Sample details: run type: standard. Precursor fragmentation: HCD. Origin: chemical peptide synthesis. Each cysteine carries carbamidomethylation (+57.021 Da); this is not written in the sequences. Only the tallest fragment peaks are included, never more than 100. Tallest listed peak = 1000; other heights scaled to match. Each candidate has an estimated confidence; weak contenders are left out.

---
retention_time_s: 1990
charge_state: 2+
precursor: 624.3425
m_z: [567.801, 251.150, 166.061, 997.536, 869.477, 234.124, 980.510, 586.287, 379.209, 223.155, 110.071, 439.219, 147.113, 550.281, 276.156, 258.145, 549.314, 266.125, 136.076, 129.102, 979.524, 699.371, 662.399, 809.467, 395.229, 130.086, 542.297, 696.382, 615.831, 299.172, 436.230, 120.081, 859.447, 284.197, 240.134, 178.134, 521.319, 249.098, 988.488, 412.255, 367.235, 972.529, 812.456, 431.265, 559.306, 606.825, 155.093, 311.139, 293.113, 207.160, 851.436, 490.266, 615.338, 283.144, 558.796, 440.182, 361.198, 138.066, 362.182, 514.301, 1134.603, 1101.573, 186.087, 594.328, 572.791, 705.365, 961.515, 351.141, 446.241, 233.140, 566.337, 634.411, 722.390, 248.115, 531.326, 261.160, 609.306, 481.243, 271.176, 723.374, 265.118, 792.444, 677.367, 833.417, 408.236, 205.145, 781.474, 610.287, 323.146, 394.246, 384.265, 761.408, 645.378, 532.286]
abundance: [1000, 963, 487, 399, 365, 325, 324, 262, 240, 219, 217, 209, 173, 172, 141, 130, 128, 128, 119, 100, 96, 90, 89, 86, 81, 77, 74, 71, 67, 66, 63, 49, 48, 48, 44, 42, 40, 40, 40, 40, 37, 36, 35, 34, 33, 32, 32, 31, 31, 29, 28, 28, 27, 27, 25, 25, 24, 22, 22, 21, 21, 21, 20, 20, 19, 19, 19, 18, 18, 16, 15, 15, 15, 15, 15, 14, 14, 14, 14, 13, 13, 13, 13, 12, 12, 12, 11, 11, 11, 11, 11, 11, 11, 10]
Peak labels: 110.071 is immonium H, 120.081 is immonium F, 129.102 is y1-H2O, 130.086 is y1-NH3, 136.076 is immonium Y, 147.113 is y1, 186.087 is QG internal, 223.155 is a2, 233.140 is b2-H2O, 251.150 is b2, 258.145 is y2-H2O, 261.160 is IF internal, 265.118 is YE-CO internal, 266.125 is HQ internal, 276.156 is y2, 283.144 is FY-CO internal, 284.197 is GLI internal, 293.113 is YE internal, 299.172 is QGL internal, 311.139 is FY internal, 323.146 is HQG internal, 361.198 is b3-H2O, 362.182 is b3-NH3, 379.209 is b3, 408.236 is a4, 412.255 is QGLI internal, 431.265 is GLIF internal, 436.230 is b4, 439.219 is y3, 440.182 is FYE internal, 490.266 is y8-H2O(2+), 521.319 is a5, 532.286 is b5-NH3, 549.314 is b5, 558.796 is y9-H2O(2+), 567.801 is y9(2+), 586.287 is y4, 615.338 is parent-H2O(2+), 615.831 is parent-NH3(2+), 645.378 is b6-NH3, 662.399 is b6, 699.371 is y5, 781.474 is a7, 792.444 is b7-NH3, 809.467 is b7, 812.456 is y6, 869.477 is y7, 972.529 is b8, 979.524 is y8-H2O, 980.510 is y8-NH3, 997.536 is y8, 1101.573 is b9, 1134.603 is y9
Proposed peptide: IHQGLIFYEK
Reliability: 0.99
Modifications: none | Formula: C60H90N14O15 | Theoretical neutral mass: 1246.6710 Da | Error: -0.4 ppm | Share of listed intensity explained: 77%